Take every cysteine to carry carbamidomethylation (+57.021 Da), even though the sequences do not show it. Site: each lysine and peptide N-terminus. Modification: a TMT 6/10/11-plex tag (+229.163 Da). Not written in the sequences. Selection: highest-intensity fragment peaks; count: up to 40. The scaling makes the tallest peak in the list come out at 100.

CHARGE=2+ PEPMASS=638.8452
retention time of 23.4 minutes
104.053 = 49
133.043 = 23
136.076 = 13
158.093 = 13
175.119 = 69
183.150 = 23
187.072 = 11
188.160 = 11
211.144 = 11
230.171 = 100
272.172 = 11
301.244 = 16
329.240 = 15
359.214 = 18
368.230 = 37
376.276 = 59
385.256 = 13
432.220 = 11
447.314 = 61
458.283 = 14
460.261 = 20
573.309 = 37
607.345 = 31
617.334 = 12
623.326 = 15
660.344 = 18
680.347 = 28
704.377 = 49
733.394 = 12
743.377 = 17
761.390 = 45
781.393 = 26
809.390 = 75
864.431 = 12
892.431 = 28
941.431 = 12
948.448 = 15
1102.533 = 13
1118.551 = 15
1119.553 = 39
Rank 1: VEDSTMPIR
Confidence in the match: secure, 99%
Could also be: none found
PTMs: only the fixed ones
Elemental formula: C51[13C]4H94N13[15N]O18S
Monoisotopic mass: 1275.6696 Da
Precursor mass error: +4.9 ppm
Cleavages seen: 7 of 8
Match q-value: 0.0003
Protein: Heterochromatin protein 1-binding protein 3 (HP1BP3, Q5SSJ5)
Location: 34-42
Organism: Homo sapiens
Stretches of unproven order: P7-I8
Fragment annotation: 104.053 = immonium M, 158.093 = y1-NH3, 175.119 = y1, 183.150 = int(PI-CO), 211.144 = int(PI), 230.171 = whole tag, 301.244 = a1, 329.240 = b1, 368.230 = y3-NH3, 385.256 = y3, 458.283 = b2, 573.309 = b3, 660.344 = b4, 704.377 = y6, 733.394 = a5, 743.377 = b5-H2O, 761.390 = b5, 864.431 = a6, 892.431 = b6, 948.448 = y8

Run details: Origin (species): Homo sapiens. Proteolytic enzyme: trypsin. Acquisition details: instrument Q Exactive, fragmentation HCD.